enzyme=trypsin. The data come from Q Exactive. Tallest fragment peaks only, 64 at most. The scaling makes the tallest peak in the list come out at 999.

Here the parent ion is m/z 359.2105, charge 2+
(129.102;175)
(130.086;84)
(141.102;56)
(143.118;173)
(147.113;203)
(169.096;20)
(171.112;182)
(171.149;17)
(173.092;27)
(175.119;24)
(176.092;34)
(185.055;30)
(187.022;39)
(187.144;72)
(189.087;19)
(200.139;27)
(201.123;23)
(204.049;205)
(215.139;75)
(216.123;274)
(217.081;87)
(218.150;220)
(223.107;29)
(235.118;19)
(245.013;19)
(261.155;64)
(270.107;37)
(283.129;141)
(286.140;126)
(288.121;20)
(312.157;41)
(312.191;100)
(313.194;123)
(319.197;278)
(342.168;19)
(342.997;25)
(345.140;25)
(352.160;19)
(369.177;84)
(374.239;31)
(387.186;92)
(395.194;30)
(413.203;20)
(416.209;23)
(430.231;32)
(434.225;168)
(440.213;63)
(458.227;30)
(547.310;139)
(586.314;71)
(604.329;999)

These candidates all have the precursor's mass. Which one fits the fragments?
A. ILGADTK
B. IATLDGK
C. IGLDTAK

Option C. The number of matched b and y ions is 3 for A, 2 for B and 7 for C.

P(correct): 99%
Annotation: 147.11 (y1); 218.15 (y2); 319.20 (y3); 434.23 (y4); 547.31 (y5); 604.33 (y6); 171.11 (b2); 129.10 (y1-H2O); 130.09 (y1-NH3); 200.14 (y2-H2O); 201.12 (y2-NH3); 416.21 (y4-H2O); 586.31 (y6-H2O); 143.12 (a2); 173.09 (internal-TA); 189.09 (internal-DT-CO); 217.08 (internal-DT); 270.11 (internal-DTA-H2O); 286.14 (internal-GLD); 288.12 (internal-DTA); 387.19 (internal-GLDT)